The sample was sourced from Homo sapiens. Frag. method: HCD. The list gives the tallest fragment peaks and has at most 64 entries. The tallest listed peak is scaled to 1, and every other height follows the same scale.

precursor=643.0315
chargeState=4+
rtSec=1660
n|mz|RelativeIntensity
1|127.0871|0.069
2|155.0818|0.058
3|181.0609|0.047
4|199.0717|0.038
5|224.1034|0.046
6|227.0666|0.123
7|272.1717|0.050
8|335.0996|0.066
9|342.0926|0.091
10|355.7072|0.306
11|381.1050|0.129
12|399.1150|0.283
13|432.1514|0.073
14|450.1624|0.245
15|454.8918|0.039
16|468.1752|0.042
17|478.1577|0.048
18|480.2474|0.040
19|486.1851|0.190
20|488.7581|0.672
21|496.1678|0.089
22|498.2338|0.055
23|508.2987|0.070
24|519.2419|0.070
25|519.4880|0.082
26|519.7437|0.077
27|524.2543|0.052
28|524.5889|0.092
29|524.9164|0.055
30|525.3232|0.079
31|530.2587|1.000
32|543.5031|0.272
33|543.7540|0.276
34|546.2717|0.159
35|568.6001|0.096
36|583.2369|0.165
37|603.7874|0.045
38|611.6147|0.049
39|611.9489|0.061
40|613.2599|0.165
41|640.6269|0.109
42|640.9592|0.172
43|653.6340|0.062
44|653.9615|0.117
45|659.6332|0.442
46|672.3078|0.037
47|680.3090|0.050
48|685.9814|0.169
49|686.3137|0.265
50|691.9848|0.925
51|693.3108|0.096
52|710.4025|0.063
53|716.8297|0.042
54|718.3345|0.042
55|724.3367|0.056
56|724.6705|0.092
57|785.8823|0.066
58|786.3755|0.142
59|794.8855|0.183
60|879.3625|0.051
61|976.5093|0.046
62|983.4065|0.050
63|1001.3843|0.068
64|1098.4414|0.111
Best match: [Gln->pyro-Glu]-QDDGPPGSEDPERDDHEGQPRPR
Confidence in the match: 99%
Alternative assignments: none found
Modified residues: cyclisation to pyroglutamate on the N-terminus
Chemical formula: C103H153N35O43
Theoretical neutral mass: 2568.0861 Da
Bonds covered: 16 of 22
Protein: Neurexophilin-3 (NXPH3, O95157)
Organism: Homo sapiens
Peaks accounted for: internal GP-CO (127.09), internal GP (155.08), a2 (199.07), b2 (227.07), y2 (272.17), b3 (342.09), y6++ (355.71), b4-H2O (381.11), b4 (399.12), y11+++ (454.89), a5 (468.18), b5-H2O (478.16), y8-NH3++ (480.25), internal PGSED (486.19), y8++ (488.76), b5 (496.17), internal DPER (498.23), y4-NH3 (508.30), y4 (525.32), y13+++ (530.26), y9++ (546.27), y14+++ (568.60), internal PPGSED (583.24), y10++ (603.79), y15+++ (611.61), y15+++ iso1 (611.95), internal PERDD (613.26), y16+++ (640.63), y16+++ iso1 (640.96), y17+++ (659.63), y18+++ (691.98), y6 (710.40), y19+++ (724.34), y19+++ iso1 (724.67), y13-H2O++ (785.88), y13-NH3++ (786.38), y13++ (794.89), y8 (976.51)